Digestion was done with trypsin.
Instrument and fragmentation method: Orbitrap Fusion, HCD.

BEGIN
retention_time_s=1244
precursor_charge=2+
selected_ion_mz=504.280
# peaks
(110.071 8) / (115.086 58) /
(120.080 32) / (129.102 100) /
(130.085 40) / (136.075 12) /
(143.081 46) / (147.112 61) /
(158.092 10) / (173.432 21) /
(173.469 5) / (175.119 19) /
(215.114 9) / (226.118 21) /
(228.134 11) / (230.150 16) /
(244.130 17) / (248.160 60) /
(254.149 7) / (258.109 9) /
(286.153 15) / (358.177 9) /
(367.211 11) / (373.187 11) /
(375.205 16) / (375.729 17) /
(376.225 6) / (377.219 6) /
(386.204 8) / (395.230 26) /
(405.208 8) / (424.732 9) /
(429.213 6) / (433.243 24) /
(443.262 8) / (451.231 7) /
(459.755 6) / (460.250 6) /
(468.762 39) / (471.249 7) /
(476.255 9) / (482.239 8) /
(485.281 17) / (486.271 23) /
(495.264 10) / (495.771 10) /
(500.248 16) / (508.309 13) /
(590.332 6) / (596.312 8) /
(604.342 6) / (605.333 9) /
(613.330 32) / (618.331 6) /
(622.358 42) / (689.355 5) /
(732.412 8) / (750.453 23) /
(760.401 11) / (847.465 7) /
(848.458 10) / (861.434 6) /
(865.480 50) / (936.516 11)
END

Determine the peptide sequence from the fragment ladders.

The precursor's neutral mass is 1006.545 Da, given m/z 504.280 and charge 2+.

y ions in order from the C-terminus, measured from water plus a proton (19.018):
y1 147.112: +128.094 = K
y2 248.160: +101.048 = T
y3 395.230: +147.070 = F
y4 508.309: +113.079 = L/I
y5 622.358: +114.049 = N
y6 750.453: +128.095 = K
y7 865.480: +115.027 = D
y8 936.516: +71.036 = A
Remainder from the last y ion to MH+: 71.04 = A

b series, reading in from the N-terminus, initial value a proton (1.007):
b2 143.081: +142.074 = maybe A + A
b3 258.109: +115.028 = D
b4 386.204: +128.095 = K
b5 500.248: +114.044 = N
b6 613.330: +113.082 = L/I
b7 760.401: +147.071 = F
How far from the last b ion to MH+ minus water? 229.14 = a gap that fits K + T (order open)

The peptide assignment is AADKNLFTK, for which the calculated mass is 1006.545 Da. The steps do not tell L from I, so the letters chosen there are not shown by the ladders.

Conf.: 99%
Fragment assignments:
mz,ion
115.086,a(2)
120.080,F immonium
129.102,y(1)-18
130.085,y(1)-17
143.081,b(2)
147.112,y(1)
228.134,int. NL
230.150,y(2)-18
244.130,int. DK
248.160,y(2)
258.109,b(3)
367.211,y(6)-17^2
375.205,int. NLF
375.729,y(6)^2
377.219,y(3)-18
386.204,b(4)
395.230,y(3)
424.732,y(7)-17^2
429.213,int. ADKN
433.243,y(7)^2
459.755,y(8)-18^2
460.250,y(8)-17^2
468.762,y(8)^2
482.239,b(5)-18
495.771,precursor-17^2
500.248,b(5)
508.309,y(4)
604.342,y(5)-18
605.333,y(5)-17
613.330,b(6)
622.358,y(5)
750.453,y(6)
760.401,b(7)
847.465,y(7)-18
848.458,y(7)-17
865.480,y(7)
936.516,y(8)